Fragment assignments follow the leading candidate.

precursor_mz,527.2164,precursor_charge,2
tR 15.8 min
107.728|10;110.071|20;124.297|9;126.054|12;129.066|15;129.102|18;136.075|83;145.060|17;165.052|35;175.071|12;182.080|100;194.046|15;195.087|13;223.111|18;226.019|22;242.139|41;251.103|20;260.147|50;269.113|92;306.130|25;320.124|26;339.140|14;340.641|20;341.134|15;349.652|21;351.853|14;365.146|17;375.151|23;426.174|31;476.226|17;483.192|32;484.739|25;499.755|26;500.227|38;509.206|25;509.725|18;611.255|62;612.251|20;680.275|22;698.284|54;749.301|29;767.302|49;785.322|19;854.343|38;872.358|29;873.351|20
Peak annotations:
- Imm-H, 110.071
- Imm-Y, 136.075
- int(GS), 145.060
- int(SS), 175.071
- y1, 182.080
- b2, 195.087
- y2-H2O, 251.103
- y2, 269.113
- b7²⁺, 306.130
- b4, 339.140
- b8-H2O²⁺, 340.641
- b8-NH3²⁺, 341.134
- b8²⁺, 349.652
- b5, 426.174
- b6, 483.192
- b7, 611.255
- b8-H2O, 680.275
- b8, 698.284
- b9-H2O, 767.302
- b9, 785.322
- b10-H2O, 854.343
- b10, 872.358
Suggested sequence: HGSGSGQSSSY (confidence 99%)
Elemental formula: C41H60N14O19; Monoisotopic mass: 1052.4159 Da; Mass error: +2.2 ppm; Backbone bonds with an ion: 8 of 10; Species: Homo sapiens; Termini: one end was not made by the enzyme

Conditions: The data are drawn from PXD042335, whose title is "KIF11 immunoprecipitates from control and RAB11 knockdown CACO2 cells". Organism: Homo sapiens. The sample: strain: Caco2; material: cell lysate immunoprecipitate. For digestion, trypsin was used. Fragmentation: HCD; instrument: Q Exactive HF.